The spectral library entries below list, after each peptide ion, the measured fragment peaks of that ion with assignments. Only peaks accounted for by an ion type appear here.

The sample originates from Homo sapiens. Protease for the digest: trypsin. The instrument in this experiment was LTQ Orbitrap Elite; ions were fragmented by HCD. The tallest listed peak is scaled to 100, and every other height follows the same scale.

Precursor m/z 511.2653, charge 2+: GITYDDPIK
129.103, 38 [y1-H2O]
130.087, 16 [y1-NH3]
136.076, 22 [imm. Y]
143.118, 100 [a2]
147.113, 26 [y1]
171.113, 17 [b2]
183.150, 19 [int. PI-CO]
185.093, 3 [int. DP-CO]
211.145, 10 [int. PI]
213.088, 7 [int. DP]
237.124, 27 [int. TY-CO]
244.166, 6 [a3]
254.151, 4 [b3-H2O]
260.198, 6 [y2]
265.119, 6 [int. TY]
328.115, 7 [int. DDP]
357.251, 56 [y3]
394.125, 4 [int. YDD]
472.277, 11 [y4]
495.173, 5 [int. TYDD]
587.305, 18 [y5]
647.273, 3 [b6-H2O]
750.368, 14 [y6]
851.417, 27 [y7]
Match confidence: 99%

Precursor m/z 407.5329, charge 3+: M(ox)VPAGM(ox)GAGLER
129.066, 8 [int. AG]
141.103, 19 [int. PA-CO]
158.094, 18 [y1-NH3]
169.097, 10 [int. PA]
175.120, 100 [y1]
197.129, 8 [int. VP]
219.117, 68 [a2]
226.119, 32 [int. PAG]
247.111, 15 [b2]
287.137, 12 [y2-NH3]
304.163, 22 [y2]
366.177, 14 [y7-H2O++]
373.154, 16 [int. PAGM(ox)]
417.247, 7 [y3]
430.177, 7 [int. PAGM(ox)G]
472.225, 31 [b5]
474.268, 84 [y4]
545.305, 16 [y5]
602.327, 43 [y6]
612.282, 7 [b7-CH4SO]
742.383, 13 [y8-CH4SO]
Match confidence: 99%

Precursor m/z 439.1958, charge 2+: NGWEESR
158.093, 26 [y1-NH3]
159.092, 92 [imm. W]
175.120, 59 [y1]
262.153, 65 [y2]
391.194, 43 [y3]
502.227, 36 [y4-H2O]
520.237, 100 [y4]
706.316, 29 [y5]
763.341, 23 [y6]
Match confidence: 99%

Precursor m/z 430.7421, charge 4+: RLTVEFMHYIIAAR
120.081, 52 [imm. F]
136.076, 21 [imm. Y]
157.109, 16 [y1-H2O]
158.093, 23 [y1-NH3]
175.120, 61 [y1]
229.132, 16 [y2-NH3]
242.198, 15 [a2]
246.157, 16 [y2]
269.108, 26 [int. MH]
270.193, 36 [b2]
273.136, 21 [int. HY-CO]
300.168, 13 [y3-NH3]
301.130, 21 [int. HY]
317.194, 76 [y3]
343.246, 30 [a3]
353.230, 36 [b3-H2O]
371.241, 89 [b3]
416.176, 21 [int. FMH]
422.246, 42 [y7++]
442.315, 48 [a4]
470.310, 45 [b4]
507.765, 19 [b8++]
543.363, 64 [y5]
599.350, 23 [b5]
616.818, 13 [y10-H2O++]
706.426, 100 [y6]
843.485, 35 [y7]
849.464, 10 [a7]
877.464, 32 [b7]
Match confidence: 99%